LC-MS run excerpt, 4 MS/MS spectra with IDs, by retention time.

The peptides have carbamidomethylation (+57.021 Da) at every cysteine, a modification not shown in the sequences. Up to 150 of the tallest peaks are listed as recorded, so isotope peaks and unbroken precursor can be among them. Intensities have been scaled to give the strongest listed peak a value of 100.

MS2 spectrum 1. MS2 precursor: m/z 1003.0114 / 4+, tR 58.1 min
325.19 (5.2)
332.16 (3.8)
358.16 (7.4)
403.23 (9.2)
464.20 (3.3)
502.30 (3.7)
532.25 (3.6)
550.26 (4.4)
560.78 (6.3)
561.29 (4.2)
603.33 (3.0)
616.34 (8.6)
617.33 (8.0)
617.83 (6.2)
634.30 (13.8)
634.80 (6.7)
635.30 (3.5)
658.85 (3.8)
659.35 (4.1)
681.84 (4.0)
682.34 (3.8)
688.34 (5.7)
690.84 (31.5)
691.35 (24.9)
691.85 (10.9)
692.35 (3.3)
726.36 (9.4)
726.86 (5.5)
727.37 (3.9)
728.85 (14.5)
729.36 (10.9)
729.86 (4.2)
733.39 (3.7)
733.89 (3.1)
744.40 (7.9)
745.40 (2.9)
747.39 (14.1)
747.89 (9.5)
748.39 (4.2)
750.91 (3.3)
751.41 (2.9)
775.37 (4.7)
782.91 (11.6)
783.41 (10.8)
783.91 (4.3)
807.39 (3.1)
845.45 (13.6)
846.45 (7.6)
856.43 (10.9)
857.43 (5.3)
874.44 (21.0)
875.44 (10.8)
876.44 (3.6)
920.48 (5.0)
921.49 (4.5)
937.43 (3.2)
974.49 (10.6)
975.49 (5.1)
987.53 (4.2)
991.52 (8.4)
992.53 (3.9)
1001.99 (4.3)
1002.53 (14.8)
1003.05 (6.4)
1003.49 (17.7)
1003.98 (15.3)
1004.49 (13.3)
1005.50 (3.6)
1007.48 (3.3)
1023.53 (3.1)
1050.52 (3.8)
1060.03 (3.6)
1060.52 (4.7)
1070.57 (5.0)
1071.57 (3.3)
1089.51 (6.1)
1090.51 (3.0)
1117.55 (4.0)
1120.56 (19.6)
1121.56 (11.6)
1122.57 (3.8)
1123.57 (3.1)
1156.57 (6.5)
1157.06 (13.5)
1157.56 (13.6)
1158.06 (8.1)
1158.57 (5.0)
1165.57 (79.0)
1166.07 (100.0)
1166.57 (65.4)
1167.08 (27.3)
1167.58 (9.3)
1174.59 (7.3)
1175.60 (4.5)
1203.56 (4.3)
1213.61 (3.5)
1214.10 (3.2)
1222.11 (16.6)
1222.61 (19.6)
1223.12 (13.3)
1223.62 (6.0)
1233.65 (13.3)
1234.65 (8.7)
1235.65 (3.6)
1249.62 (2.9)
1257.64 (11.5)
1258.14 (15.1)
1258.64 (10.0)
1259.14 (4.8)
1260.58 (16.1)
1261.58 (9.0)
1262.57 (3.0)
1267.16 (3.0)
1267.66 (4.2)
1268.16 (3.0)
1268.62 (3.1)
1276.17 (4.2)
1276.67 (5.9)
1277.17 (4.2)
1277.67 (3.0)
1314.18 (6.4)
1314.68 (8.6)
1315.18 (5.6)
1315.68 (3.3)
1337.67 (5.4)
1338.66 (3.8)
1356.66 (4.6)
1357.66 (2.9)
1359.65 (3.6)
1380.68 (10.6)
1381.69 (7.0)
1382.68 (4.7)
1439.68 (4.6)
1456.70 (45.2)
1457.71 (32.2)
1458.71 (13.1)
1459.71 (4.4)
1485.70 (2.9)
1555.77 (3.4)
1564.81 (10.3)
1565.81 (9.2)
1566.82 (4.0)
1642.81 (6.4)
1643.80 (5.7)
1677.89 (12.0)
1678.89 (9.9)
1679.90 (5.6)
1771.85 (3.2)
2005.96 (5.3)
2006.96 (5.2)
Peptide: LDEIQAHLAELM[+15.9949]LAIPNLPHESVPVGNDETQNVEVR selected as M+2 (99%)
Modifications: oxidation on M12
Assignments:
IPN internal	325.19
M[+15.9949]LA internal	332.16
b3+	358.16
y3+	403.23
y4+	502.30
PHESV internal	550.26
b10++	560.78
b10++ iso1	561.29
y5+	616.34
b11++	617.33
b11++ iso1	617.83
b12-H2O++	681.84
b12-H2O++ iso1	682.34
PNLPHE internal	688.34
b12++	690.84
b12++ iso1	691.35
b12++ iso2	691.85
b12++ iso3	692.35
y13++	728.85
y13++ iso1	729.36
y13++ iso2	729.86
y6+	744.40
y6+ iso1	745.40
b13++	747.39
b13++ iso1	747.89
b13++ iso2	748.39
b14++	782.91
b14++ iso1	783.41
b14++ iso2	783.91
b7+	807.39
y7+	845.45
y7+ iso1	846.45
b8+	920.48
b8+ iso1	921.49
y8+	974.49
y8+ iso1	975.49
b9+	991.52
b9+ iso1	992.53
y19++	1060.03
y19++ iso1	1060.52
y9+	1089.51
y9+ iso1	1090.51
b10+	1120.56
b10+ iso1	1121.56
b10+ iso2	1122.57
b10+ iso3	1123.57
y21-H2O++	1156.57
y21-NH3++	1157.06
y21-NH3++ iso1	1157.56
y21-NH3++ iso2	1158.06
y21-NH3++ iso3	1158.57
y21++	1165.57
y21++ iso1	1166.07
y21++ iso2	1166.57
y21++ iso3	1167.08
b21-NH3++	1174.59
y10+	1203.56
y22-NH3++	1213.61
y22-NH3++ iso1	1214.10
y22++	1222.11
y22++ iso1	1222.61
y22++ iso2	1223.12
y22++ iso3	1223.62
b11+	1233.65
b11+ iso1	1234.65
b11+ iso2	1235.65
y23++	1257.64
y23++ iso1	1258.14
y23++ iso2	1258.64
y23++ iso3	1259.14
y11+	1260.58
y11+ iso1	1261.58
b23-H2O++	1267.16
b23-H2O++ iso1	1267.66
b23-H2O++ iso2	1268.16
b23++	1276.17
b23++ iso1	1276.67
b23++ iso2	1277.17
b23++ iso3	1277.67
y24++	1314.18
y24++ iso1	1314.68
y24++ iso2	1315.18
y24++ iso3	1315.68
y12+	1359.65
b12+	1380.68
b12+ iso1	1381.69
b12+ iso2	1382.68
y13-NH3+	1439.68
y13+	1456.70
y13+ iso1	1457.71
y13+ iso2	1458.71
y13+ iso3	1459.71
y14+	1555.77
b14+	1564.81
b14+ iso1	1565.81
b14+ iso2	1566.82
y15+	1642.81
y15+ iso1	1643.80
b15+	1677.89
b15+ iso1	1678.89
b15+ iso2	1679.90
y16+	1771.85
y18+	2005.96
y18+ iso1	2006.96

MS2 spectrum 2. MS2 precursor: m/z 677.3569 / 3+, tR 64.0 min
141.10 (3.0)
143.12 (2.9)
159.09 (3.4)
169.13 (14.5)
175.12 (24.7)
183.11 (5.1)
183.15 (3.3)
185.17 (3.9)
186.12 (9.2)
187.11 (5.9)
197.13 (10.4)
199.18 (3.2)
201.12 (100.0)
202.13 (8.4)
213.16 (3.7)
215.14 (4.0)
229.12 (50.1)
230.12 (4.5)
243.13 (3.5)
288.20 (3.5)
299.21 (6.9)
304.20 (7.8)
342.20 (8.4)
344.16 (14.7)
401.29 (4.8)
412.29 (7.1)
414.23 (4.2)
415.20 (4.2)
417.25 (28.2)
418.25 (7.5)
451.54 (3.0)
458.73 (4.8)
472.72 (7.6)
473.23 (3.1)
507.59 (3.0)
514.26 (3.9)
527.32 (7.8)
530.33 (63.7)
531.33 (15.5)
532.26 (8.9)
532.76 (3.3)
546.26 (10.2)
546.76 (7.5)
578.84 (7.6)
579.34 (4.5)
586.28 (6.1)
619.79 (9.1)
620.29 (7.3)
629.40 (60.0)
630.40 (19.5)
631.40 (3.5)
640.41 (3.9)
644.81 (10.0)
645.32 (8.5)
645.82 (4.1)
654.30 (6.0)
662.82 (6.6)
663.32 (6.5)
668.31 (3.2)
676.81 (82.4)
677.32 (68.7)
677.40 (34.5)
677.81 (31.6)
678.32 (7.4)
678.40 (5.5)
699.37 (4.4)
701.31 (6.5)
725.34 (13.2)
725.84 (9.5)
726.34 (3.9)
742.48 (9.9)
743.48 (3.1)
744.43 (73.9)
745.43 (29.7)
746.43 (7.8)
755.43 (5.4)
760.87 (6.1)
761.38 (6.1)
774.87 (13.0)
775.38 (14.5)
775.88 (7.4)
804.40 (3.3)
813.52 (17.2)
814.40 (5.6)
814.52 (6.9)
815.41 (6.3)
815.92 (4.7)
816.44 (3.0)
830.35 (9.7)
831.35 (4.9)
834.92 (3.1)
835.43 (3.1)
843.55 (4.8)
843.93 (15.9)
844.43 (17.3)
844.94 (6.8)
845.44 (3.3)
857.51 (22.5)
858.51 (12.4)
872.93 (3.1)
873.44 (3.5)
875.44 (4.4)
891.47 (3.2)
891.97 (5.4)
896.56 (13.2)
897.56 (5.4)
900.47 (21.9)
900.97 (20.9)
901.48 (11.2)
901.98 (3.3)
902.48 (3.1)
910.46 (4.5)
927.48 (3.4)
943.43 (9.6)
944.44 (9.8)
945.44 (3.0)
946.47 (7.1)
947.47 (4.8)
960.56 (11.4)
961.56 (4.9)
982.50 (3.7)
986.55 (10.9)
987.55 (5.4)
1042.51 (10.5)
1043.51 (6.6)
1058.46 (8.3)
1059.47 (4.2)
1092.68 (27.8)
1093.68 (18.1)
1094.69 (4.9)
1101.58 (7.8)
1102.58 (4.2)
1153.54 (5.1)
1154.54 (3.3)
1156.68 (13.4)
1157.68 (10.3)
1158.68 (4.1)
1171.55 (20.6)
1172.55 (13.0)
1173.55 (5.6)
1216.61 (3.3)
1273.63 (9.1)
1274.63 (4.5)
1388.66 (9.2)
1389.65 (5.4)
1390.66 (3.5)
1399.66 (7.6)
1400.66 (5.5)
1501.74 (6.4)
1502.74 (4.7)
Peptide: DLLGKLDGN[+0.9840]DELDVLLER selected as M+2 (90%)
Modifications: deamidation on N9
Assignments:
y1+	175.12
VL-CO internal	185.17
GK internal	186.12
a2+	201.12
a2+ iso1	202.13
VL internal	213.16
EL-CO internal	215.14
b2+	229.12
b2+ iso1	230.12
EL internal	243.13
LGK internal	299.21
b3+	342.20
LLGK internal	412.29
GKLD internal	414.23
y3+	417.25
y3+ iso1	418.25
b5+	527.32
y4+	530.33
y4+ iso1	531.33
b11++	586.28
y5+	629.40
y5+ iso1	630.40
y5+ iso2	631.40
b6+	640.41
y6+	744.43
y6+ iso1	745.43
y6+ iso2	746.43
b7+	755.43
y15-H2O++	834.92
y15-H2O++ iso1	835.43
y15++	843.93
y15++ iso1	844.43
y15++ iso2	844.94
y15++ iso3	845.44
y7+	857.51
y7+ iso1	858.51
y16-H2O++	891.47
y16-NH3++	891.97
y16++	900.47
y16++ iso1	900.97
y16++ iso2	901.48
y16++ iso3	901.98
b9-NH3+	910.46
b9+	927.48
y8+	986.55
y8+ iso1	987.55
b10+	1042.51
b10+ iso1	1043.51
y9+	1101.58
y9+ iso1	1102.58
b11-H2O+	1153.54
b11-H2O+ iso1	1154.54
b11+	1171.55
b11+ iso1	1172.55
b11+ iso2	1173.55
y10+	1216.61
y11+	1273.63
y11+ iso1	1274.63
y12+	1388.66
y12+ iso1	1389.65
y12+ iso2	1390.66
b13+	1399.66
b13+ iso1	1400.66
y13+	1501.74
y13+ iso1	1502.74

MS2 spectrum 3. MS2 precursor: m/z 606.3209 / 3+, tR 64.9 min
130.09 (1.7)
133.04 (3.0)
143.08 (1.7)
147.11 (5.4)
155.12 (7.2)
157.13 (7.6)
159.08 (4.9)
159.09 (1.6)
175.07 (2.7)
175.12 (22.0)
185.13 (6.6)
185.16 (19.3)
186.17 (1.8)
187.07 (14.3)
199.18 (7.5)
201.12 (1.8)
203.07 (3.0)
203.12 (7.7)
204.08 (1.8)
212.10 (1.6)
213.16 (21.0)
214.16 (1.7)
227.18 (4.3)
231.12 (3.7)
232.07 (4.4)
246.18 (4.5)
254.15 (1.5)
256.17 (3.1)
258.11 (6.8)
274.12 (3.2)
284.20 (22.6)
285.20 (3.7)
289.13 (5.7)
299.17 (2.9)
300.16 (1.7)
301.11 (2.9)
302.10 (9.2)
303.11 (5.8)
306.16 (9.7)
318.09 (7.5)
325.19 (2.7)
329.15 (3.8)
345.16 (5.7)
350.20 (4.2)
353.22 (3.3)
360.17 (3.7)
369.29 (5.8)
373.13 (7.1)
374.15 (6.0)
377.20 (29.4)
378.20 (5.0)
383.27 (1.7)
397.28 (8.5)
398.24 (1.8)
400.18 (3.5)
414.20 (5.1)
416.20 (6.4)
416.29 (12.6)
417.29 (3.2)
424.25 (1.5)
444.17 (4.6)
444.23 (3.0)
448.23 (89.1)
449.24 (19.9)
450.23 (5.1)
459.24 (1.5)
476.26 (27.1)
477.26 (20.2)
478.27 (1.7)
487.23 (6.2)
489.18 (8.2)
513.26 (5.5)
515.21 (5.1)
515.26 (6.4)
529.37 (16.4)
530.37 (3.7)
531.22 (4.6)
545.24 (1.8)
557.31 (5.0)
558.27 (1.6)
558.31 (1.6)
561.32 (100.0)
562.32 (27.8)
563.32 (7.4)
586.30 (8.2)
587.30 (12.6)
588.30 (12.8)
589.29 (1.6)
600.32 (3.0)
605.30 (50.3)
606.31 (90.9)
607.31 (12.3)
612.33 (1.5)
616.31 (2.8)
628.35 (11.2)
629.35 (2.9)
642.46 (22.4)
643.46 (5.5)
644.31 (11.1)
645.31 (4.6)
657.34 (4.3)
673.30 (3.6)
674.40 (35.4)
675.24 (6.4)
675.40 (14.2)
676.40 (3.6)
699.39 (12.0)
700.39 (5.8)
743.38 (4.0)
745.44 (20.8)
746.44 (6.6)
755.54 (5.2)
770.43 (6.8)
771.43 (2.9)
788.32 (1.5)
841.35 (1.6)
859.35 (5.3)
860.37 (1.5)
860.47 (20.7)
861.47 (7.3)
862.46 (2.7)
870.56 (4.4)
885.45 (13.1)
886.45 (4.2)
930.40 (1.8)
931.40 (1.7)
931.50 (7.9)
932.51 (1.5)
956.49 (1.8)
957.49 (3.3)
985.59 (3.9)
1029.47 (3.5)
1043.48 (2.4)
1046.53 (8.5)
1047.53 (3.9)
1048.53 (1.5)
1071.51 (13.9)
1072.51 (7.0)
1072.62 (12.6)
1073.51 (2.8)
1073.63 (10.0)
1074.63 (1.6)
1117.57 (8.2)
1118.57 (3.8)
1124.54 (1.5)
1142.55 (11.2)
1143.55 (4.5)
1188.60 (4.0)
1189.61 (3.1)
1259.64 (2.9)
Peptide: LVAICAAADADALLAAMR selected as M+1 (99%)
Modifications: only the fixed ones
Assignments:
Imm-C(cam)	133.04
AA internal	143.08
AI-CO internal	157.13
AD-CO internal	159.08
y1+	175.12
AI internal	185.13
a2+	185.16
a2+ iso1	186.17
AD internal	187.07
LL-CO internal	199.18
CA-CO internal	204.08
b2+	213.16
b2+ iso1	214.16
LL internal	227.18
CA internal	232.07
LAA internal	256.17
AAD internal	258.11
IC internal	274.12
b3+	284.20
b3+ iso1	285.20
y2-NH3+	289.13
DAL internal	300.16
DAD internal	302.10
CAA internal	303.11
y2+	306.16
AAAD internal	329.15
AIC internal	345.16
y3-NH3+	360.17
a4+	369.29
ADAD internal	373.13
CAAA internal	374.15
y3+	377.20
y3+ iso1	378.20
b4+	397.28
AICA internal	416.20
VAIC internal	444.23
y4+	448.23
y4+ iso1	449.24
b5+	557.31
b5+ iso1	558.31
y5+	561.32
y5+ iso1	562.32
y5+ iso2	563.32
precursor-NH3+++	600.32
b6+	628.35
b6+ iso1	629.35
y6+	674.40
y6+ iso1	675.40
y6+ iso2	676.40
b7+	699.39
b7+ iso1	700.39
y7+	745.44
y7+ iso1	746.44
b8+	770.43
b8+ iso1	771.43
y8+	860.47
y8+ iso1	861.47
y8+ iso2	862.46
b9+	885.45
b9+ iso1	886.45
y9+	931.50
y9+ iso1	932.51
b10+	956.49
b10+ iso1	957.49
y10+	1046.53
y10+ iso1	1047.53
y10+ iso2	1048.53
b11+	1071.51
b11+ iso1	1072.51
b11+ iso2	1073.51
y11+	1117.57
y11+ iso1	1118.57
b12-H2O+	1124.54
b12+	1142.55
b12+ iso1	1143.55
y12+	1188.60
y12+ iso1	1189.61
y13+	1259.64

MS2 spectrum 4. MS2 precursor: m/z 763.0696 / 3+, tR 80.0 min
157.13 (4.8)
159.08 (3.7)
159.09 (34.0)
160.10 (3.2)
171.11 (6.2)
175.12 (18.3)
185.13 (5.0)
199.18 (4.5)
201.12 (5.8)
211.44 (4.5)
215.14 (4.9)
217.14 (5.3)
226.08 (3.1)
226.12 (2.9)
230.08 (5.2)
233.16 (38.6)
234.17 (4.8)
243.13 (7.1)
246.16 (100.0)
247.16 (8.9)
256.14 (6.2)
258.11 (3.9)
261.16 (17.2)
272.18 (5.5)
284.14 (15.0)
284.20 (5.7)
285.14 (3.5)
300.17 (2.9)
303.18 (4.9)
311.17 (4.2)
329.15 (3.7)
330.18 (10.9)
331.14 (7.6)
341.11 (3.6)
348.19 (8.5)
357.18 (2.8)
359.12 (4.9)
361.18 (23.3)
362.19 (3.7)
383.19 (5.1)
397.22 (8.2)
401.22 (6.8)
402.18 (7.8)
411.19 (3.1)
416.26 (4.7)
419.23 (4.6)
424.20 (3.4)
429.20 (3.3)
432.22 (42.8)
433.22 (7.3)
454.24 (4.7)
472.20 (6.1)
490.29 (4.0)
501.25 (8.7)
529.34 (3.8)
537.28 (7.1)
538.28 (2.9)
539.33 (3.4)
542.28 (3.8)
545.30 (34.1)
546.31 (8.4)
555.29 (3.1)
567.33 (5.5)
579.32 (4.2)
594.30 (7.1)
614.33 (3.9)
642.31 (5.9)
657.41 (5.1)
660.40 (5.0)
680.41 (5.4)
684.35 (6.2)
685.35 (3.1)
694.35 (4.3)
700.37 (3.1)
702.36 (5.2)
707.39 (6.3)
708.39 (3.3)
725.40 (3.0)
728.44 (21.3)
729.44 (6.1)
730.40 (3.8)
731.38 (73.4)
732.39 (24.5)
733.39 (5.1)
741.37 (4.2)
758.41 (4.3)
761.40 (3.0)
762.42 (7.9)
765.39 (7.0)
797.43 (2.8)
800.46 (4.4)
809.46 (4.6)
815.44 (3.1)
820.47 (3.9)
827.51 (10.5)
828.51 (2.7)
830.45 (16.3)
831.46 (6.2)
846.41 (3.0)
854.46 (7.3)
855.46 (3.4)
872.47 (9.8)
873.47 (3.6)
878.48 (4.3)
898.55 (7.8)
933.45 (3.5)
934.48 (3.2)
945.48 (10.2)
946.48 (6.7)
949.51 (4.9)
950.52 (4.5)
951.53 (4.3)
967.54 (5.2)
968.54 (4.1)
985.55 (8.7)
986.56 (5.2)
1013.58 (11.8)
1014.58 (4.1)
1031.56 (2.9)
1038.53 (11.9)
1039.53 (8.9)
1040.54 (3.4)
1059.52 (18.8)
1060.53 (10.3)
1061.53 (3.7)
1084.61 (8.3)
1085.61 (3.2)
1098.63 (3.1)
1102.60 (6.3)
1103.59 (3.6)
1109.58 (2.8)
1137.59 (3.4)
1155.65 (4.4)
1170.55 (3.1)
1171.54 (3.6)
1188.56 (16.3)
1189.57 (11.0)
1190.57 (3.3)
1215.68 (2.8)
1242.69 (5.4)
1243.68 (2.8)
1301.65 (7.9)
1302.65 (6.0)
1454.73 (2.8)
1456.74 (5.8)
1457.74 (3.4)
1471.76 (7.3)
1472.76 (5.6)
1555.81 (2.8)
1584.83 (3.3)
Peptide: FISAPWLGLLENDVWLAN[+0.9840]AR selected as M+1 (90%)
Modifications: deamidation on N18
Assignments:
LA-CO internal	157.13
SA internal	159.08
Imm-W	159.09
Imm-W iso1	160.10
LG internal	171.11
y1+	175.12
LA internal	185.13
IS internal	201.12
LE-CO internal	215.14
ND internal	230.08
a2+	233.16
a2+ iso1	234.17
LE internal	243.13
y2+	246.16
y2+ iso1	247.16
PW-CO internal	256.14
AN[+0.9840]A internal	258.11
b2+	261.16
WL-CO internal	272.18
PW internal	284.14
LGL internal	284.20
PW internal iso1	285.14
WL internal	300.17
NDV internal	329.15
b3-H2O+	330.18
END-H2O internal	341.11
b3+	348.19
LEN internal	357.18
END internal	359.12
y3+	361.18
y3+ iso1	362.19
PWL internal	397.22
b4-H2O+	401.22
b4+	419.23
y4+	432.22
y4+ iso1	433.22
PWLG internal	454.24
LEND internal	472.20
y5+	545.30
y5+ iso1	546.31
PWLGL internal	567.33
PWLGLL internal	680.41
b6-H2O+	684.35
b6-H2O+ iso1	685.35
b6+	702.36
y6+	731.38
y6+ iso1	732.39
y6+ iso2	733.39
b7-H2O+	797.43
b7+	815.44
y7+	830.45
y7+ iso1	831.46
b8-H2O+	854.46
b8-H2O+ iso1	855.46
b8+	872.47
b8+ iso1	873.47
y16++	934.48
y8+	945.48
y8+ iso1	946.48
b9-H2O+	967.54
b9-H2O+ iso1	968.54
b9+	985.55
b9+ iso1	986.56
y9+	1059.52
y9+ iso1	1060.53
y9+ iso2	1061.53
b10+	1098.63
y10-H2O+	1170.55
y10-NH3+	1171.54
y10+	1188.56
y10+ iso1	1189.57
y10+ iso2	1190.57
y11+	1301.65
y11+ iso1	1302.65
y13-NH3+	1454.73
b13+	1456.74
b13+ iso1	1457.74
y13+	1471.76
y13+ iso1	1472.76
b14+	1555.81
y14+	1584.83

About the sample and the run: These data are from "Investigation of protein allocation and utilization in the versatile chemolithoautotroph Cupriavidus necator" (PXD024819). The sample is from Cupriavidus necator H16. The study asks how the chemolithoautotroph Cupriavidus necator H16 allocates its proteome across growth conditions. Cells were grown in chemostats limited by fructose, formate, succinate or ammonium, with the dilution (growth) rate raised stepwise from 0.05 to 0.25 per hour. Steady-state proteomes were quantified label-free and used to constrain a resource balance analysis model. Experimental condition: strain: H16 (DSM 428); genome: GCA_000009285.2; material: whole cells; setting: chemostat steady state; medium: minimal medium, ammonium limitation (fructose carbon source); dilution rate: 0.20 per hour. Protein cleavage by trypsin. Precursors were fragmented using HCD; instrument: Q Exactive HF.